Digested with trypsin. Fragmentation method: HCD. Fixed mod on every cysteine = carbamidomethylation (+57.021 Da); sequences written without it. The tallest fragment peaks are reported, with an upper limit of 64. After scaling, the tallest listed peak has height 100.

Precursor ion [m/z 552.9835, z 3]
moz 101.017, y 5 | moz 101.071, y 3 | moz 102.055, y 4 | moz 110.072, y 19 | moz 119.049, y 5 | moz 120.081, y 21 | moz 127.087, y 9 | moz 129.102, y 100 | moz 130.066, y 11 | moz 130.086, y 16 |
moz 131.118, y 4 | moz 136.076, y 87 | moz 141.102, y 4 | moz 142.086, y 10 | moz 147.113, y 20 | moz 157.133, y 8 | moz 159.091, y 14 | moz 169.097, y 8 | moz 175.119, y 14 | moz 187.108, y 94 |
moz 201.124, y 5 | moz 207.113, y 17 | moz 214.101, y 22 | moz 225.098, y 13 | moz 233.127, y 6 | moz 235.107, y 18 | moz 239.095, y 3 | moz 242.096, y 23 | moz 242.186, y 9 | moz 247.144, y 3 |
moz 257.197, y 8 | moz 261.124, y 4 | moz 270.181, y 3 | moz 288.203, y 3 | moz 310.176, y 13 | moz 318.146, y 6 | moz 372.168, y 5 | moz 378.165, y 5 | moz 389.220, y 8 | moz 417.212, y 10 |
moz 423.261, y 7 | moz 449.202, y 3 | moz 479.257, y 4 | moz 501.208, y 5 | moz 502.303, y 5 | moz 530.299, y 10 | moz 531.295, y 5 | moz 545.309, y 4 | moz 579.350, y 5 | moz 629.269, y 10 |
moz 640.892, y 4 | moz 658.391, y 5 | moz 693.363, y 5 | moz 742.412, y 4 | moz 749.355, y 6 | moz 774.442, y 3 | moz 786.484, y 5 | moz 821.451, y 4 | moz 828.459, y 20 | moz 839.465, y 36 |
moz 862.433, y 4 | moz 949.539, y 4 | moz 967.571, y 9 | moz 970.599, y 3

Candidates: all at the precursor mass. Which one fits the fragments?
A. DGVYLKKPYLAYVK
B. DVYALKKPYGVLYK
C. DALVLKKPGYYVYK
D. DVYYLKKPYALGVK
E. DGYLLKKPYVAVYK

DVYALKKPYGVLYK, option B. Totals of matched b and y ions: 1 for A, 9 for B, 2 for C, 2 for D and 7 for E.

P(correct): 99%
Peak labels:
147.11,y1
310.18,y2
423.26,y3
579.35,y5
742.41,y6
839.47,y7
967.57,y8
378.17,b3
449.20,b4
129.10,y1-H2O
130.09,y1-NH3
187.11,a2
270.18,GVL internal
318.15,PYG internal
389.22,KPY internal
417.21,PYGV internal
530.30,PYGVL internal
693.36,PYGVLY internal
136.08,immonium Y